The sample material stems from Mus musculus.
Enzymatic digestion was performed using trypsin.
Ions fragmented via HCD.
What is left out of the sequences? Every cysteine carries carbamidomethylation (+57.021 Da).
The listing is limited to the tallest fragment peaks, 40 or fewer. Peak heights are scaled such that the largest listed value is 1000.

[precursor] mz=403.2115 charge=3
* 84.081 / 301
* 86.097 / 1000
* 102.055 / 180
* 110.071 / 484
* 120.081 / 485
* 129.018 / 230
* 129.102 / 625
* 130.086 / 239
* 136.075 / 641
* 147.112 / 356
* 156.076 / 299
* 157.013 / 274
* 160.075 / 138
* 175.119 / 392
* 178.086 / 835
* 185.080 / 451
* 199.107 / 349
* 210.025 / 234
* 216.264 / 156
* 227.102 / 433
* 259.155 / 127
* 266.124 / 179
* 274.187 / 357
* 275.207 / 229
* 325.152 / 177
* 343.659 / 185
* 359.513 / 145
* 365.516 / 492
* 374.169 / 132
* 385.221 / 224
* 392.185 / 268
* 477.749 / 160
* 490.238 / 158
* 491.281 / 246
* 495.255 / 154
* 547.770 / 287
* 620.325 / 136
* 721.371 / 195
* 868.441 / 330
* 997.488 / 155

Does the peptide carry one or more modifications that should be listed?
None.

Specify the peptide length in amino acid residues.
Number of residues: 10.

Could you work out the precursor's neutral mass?
Take the m/z, subtract 1.00728, multiply what remains by 3, and you get 1206.613 Da.

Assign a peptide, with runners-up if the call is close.
* LPEFTESEKK (99%)

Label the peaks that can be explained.
86.097 (immonium L/I); 129.102 (y1-H2O); 365.516 (y9^3+); 120.081 (immonium F); 147.112 (y1); 868.441 (y7); 84.081 (immonium K-NH3); 547.770 (y9^2+); 491.281 (y4); 130.086 (y1-NH3); 275.207 (y2); 721.371 (y6); 102.055 (immonium E); 490.238 (y8-H2O^2+); 997.488 (y8); 620.325 (y5); 374.169 (PEF internal)